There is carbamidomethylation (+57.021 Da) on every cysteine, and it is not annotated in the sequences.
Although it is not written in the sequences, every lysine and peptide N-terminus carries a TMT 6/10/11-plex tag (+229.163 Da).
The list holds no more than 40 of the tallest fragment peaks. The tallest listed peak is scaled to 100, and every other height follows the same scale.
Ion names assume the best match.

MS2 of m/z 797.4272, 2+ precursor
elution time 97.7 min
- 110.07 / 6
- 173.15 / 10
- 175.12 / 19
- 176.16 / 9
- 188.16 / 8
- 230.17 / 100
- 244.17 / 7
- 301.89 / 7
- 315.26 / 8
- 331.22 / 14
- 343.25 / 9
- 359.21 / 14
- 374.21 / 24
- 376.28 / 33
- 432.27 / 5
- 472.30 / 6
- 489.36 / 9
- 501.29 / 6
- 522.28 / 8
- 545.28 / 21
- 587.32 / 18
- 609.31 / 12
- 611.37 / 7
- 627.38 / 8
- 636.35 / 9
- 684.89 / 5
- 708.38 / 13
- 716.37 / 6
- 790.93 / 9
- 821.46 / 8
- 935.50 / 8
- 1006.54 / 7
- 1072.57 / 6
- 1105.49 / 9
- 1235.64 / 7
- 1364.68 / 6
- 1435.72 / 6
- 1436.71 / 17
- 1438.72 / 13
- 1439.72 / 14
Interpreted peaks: y1 +R 175.12; y3 +QA 374.21; y10 1072.57; y11 +Y 1235.64; b1 +E 359.21; b2 +Y 522.28; b3 +S 609.31; b4 +V 708.38; b5 +L 821.46; b6 +N 935.50; b7 +A 1006.54; a1 331.22; whole tag 230.17
Top candidate: EYSVLNAVDQAR, high, 99%
Modified residues: only the fixed ones; Share of listed intensity explained: 47%; Cleavages seen: 9 of 11; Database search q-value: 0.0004; Precursor neutral mass: 1592.840 Da; Order taken from the database: V8-D9, Q10-A11

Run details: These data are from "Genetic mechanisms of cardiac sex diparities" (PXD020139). Taxonomy: Mus musculus. Conditions of this sample: material: heart; mixed conditions: sexes and strains or genotypes in one TMT set; fraction: 3. Enzyme: trypsin. Measured on Q Exactive HF (HCD).